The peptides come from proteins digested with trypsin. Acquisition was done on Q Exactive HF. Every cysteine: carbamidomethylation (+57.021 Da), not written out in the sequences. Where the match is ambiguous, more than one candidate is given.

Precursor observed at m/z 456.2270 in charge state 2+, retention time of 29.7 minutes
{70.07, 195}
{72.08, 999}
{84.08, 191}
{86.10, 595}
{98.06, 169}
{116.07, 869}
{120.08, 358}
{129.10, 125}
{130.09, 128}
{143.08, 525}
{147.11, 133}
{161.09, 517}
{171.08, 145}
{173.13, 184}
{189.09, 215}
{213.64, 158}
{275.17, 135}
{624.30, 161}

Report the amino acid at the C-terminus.
Residue: lysine (K).

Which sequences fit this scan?
1) STVDSFGAK (confidence 0.99)

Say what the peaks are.
imm. V 72.08; imm. K-NH3 84.08; imm. F 120.08; y1-H2O+ 129.10; y1-NH3+ 130.09; y1+ 147.11; a2+ 161.09; b2-H2O+ 171.08; b2+ 189.09; y3+ 275.17; y6+ 624.30

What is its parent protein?
Aconitate hydratase (acnA, A0A147EU82, Microbacterium testaceum), residues 2 to 10 (other genes whose proteins hold it: 1).

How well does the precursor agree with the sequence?
The theoretical value, m/z 456.2271, yields a relative error of -0.2 ppm.

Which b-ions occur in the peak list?
b2.

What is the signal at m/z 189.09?
Assignment for m/z 189.09: b2+, i.e. the first 2 residues (ST), charge 1+.